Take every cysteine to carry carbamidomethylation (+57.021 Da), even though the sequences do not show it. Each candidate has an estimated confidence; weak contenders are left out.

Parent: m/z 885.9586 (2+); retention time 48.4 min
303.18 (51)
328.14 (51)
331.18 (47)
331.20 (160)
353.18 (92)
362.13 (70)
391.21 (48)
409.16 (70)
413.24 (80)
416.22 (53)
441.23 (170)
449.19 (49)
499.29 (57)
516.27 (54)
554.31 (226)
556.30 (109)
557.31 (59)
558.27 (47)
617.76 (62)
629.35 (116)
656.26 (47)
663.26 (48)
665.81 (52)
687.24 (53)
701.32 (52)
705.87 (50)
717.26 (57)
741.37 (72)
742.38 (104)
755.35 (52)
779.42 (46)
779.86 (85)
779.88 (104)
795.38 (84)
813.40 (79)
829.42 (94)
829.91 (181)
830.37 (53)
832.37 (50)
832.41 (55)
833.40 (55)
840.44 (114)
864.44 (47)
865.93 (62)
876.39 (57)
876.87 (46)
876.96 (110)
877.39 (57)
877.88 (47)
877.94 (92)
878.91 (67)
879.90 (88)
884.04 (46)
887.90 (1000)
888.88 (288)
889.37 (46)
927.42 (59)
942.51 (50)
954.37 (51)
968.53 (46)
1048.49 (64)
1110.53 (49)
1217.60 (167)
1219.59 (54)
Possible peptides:
- LPETLFETVGQGPAPSK (99%)
Molecular formula: C80H127N19O26
Theoretical neutral mass: 1769.9200 Da
Matched intensity: 24%
Order not shown by the fragments: P2-T4, F6-T8, G10-Q11, P13-A14, P15-K17
Assigned peaks:
  328.14 internal PET
  331.20 y3
  353.18 internal PAPS
  441.23 b4
  499.29 y5
  554.31 b5
  556.30 y6
  741.37 y8
  829.42 y16²⁺
  840.44 y9
  876.96 precursor-H2O²⁺
  1217.60 y12

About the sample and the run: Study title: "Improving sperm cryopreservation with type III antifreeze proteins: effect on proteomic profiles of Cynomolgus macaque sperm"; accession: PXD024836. Experimental condition: organism: Macaca fascicularis; material: sperm. The digesting enzyme was trypsin. Recorded on timsTOF Pro.